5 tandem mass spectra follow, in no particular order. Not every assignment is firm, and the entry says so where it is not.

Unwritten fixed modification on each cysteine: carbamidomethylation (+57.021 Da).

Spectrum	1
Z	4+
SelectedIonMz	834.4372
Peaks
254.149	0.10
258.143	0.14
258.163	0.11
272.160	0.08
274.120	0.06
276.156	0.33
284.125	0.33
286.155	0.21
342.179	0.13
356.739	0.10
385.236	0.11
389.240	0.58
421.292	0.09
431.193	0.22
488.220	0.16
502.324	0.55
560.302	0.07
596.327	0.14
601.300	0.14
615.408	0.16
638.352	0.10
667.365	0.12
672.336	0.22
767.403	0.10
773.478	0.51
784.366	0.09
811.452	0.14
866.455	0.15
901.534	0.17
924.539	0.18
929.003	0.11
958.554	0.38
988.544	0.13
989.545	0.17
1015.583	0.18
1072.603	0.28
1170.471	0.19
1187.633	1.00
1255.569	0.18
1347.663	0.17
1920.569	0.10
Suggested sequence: IVVHM[+15.9949]AHALKPGEFGLASICN[+0.9840]GGGGASALLIEK [0.90]
Theoretical neutral mass: 3333.7214 Da
Protein match: Acetyl-CoA acetyltransferase, mitochondrial (Acat1, Q8QZT1)
Ions assigned: 254.15 = int(LAS-H2O), 258.14 = y2-H2O, 272.16 = int(LAS), 276.16 = y2, 284.13 = int(PGE), 389.24 = y3, 431.19 = int(PGEF), 502.32 = y4, 596.33 = b5, 601.30 = int(PGEFGL), 615.41 = y5, 667.37 = b6, 773.48 = y7, 866.46 = y18(2+), 901.53 = y9, 924.54 = b9-CH4SO, 929.00 = b18-H2O(2+), 958.55 = y10, 988.54 = b9, 1015.58 = y11, 1072.60 = y12, 1187.63 = y13, 1347.66 = y14

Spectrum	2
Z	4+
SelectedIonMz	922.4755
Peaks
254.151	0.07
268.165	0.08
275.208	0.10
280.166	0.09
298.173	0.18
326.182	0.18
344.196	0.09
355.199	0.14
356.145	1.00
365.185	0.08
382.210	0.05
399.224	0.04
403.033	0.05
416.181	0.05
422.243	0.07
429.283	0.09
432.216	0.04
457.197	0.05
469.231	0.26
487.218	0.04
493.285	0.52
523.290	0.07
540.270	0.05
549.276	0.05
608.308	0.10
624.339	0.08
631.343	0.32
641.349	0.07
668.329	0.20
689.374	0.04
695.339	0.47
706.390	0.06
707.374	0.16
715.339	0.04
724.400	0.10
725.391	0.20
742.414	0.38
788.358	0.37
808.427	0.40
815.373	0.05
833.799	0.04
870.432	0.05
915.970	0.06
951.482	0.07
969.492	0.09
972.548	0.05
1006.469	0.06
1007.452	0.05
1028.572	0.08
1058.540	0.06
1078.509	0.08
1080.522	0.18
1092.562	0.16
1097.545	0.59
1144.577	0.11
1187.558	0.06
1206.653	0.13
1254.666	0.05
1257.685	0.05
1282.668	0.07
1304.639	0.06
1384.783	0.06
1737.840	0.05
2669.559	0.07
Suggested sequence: QSKPVTTPEEIAQVATISAN[+0.9840]GDKDIGNIISDAM[+15.9949]KK [0.65]; else QSKPVTTPEEIAQVATISANGDKDIGN[+0.9840]IISDAM[+15.9949]KK [0.05]
Ions assigned, assuming the first: 275.21 = y2, 326.18 = b3-H2O, 344.20 = b3, 356.15 = int(PEE), 399.22 = int(PVTT), 422.24 = y3, 429.28 = y4-CH4SO, 469.23 = int(PEEI), 493.29 = y4, 523.29 = b5-NH3, 540.27 = b10-H2O(2+), 549.28 = b10(2+), 608.31 = y5, 624.34 = b6-NH3, 631.34 = y6-CH4SO, 641.35 = b6, 668.33 = int(PEEIAQ), 695.34 = y6, 724.40 = b7-H2O, 725.39 = b7-NH3, 742.41 = b7, 808.43 = y7, 951.48 = b9-NH3, 1028.57 = y10-CH4SO, 1080.52 = b10-NH3, 1092.56 = y10, 1097.55 = b10, 1384.78 = y13-CH4SO

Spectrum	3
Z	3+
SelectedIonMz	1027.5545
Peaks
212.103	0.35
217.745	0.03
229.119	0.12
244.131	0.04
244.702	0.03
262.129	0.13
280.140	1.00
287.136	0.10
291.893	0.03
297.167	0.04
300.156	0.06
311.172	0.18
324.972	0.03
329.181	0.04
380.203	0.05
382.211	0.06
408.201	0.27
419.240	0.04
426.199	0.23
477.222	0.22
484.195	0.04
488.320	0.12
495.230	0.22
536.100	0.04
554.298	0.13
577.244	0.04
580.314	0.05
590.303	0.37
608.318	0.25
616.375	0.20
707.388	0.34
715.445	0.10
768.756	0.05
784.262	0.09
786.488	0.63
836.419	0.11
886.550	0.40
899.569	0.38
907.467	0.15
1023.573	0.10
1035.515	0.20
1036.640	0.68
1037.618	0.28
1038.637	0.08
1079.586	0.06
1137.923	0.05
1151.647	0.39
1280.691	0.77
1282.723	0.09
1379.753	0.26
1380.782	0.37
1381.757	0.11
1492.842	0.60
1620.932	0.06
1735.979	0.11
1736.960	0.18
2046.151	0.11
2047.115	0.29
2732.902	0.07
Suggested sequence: AHAQSLVEAQPNVDKLVEDHLAVQSLIR [0.99]
Theoretical neutral mass: 3079.6414 Da
Protein match: 2-oxoglutarate dehydrogenase complex component E1 (Ogdh, Q60597)
Ions assigned: 212.10 = int(PN), 229.12 = int(VE), 244.13 = int(DK), 262.13 = b3-H2O, 280.14 = b3, 287.14 = int(AQS), 300.16 = int(VEA), 311.17 = int(PNV), 329.18 = int(QSL), 380.20 = a4, 408.20 = b4, 426.20 = int(EAQP), 477.22 = b5-H2O, 488.32 = y4, 495.23 = b5, 554.30 = int(PNVDK), 590.30 = b6-H2O, 608.32 = b6, 616.38 = y5, 707.39 = b7, 715.45 = y6, 786.49 = y7, 836.42 = b8, 899.57 = y8, 907.47 = b9, 1023.57 = y18(2+), 1035.52 = b10, 1036.64 = y9, 1151.65 = y10, 1280.69 = y11, 1379.75 = y12, 1492.84 = y13, 1620.93 = y14, 1735.98 = y15, 2046.15 = y18

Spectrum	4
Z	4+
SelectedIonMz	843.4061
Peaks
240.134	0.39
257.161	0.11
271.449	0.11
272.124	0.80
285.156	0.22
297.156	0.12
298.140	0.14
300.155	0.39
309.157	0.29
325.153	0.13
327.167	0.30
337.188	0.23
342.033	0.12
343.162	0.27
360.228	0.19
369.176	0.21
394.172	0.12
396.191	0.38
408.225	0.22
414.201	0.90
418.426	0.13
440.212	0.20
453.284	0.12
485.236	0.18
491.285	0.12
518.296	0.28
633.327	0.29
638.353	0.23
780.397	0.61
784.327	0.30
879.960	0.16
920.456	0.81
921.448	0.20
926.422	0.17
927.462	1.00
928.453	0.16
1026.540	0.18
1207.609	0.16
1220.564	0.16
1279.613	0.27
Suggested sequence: AEAAAAPAPAAGP[+15.9949]GQMSFTFASPTQVFFDSANVK [0.55]; else AEAAAAPAPAAGPGQM[+15.9949]SFTFASPTQVFFDSANVK [0.25]
Ions assigned, assuming the first: 240.13 = int(AAP), 272.12 = b3, 285.16 = int(ANV), 297.16 = int(PAAG), 309.16 = int(PTQ-H2O), 325.15 = b4-H2O, 327.17 = int(PTQ), 337.19 = int(APAP), 343.16 = b4, 360.23 = y3, 396.19 = b5-H2O, 408.23 = int(PAPAA), 414.20 = b5, 485.24 = b6, 518.30 = y5, 633.33 = y6, 780.40 = y7, 879.96 = y16(2+), 927.46 = y8, 1026.54 = y9

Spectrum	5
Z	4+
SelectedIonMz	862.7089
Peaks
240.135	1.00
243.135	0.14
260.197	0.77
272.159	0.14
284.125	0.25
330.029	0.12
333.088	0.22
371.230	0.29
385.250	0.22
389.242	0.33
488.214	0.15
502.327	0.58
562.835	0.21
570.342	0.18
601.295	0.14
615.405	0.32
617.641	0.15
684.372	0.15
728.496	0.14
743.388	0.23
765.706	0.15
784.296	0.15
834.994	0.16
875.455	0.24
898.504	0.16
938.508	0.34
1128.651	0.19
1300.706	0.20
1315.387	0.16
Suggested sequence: IVVHM[+15.9949]AHALKPGEFGLASICN[+0.9840]GGGGASALLIEKL [0.60]
Ions assigned: 243.14 = int(IE), 260.20 = y2, 272.16 = int(LAS), 284.13 = int(PGE), 333.09 = int(CN[+0.9840]G), 371.23 = y3-H2O, 389.24 = y3, 488.21 = int(PGEFG), 502.33 = y4, 601.30 = int(PGEFGL), 615.41 = y5, 728.50 = y6, 875.46 = b8, 1128.65 = y12, 1300.71 = y14

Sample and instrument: The analysed material came from Mus musculus. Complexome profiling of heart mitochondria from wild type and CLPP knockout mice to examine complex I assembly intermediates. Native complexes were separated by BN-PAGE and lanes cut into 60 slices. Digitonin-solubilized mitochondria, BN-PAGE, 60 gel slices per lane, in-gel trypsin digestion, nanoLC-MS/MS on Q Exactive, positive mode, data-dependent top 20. The digest was prepared with trypsin. Spectra were acquired on Q Exactive. Where isotope peaks gave a fragment's charge, it was converted to its singly charged m/z.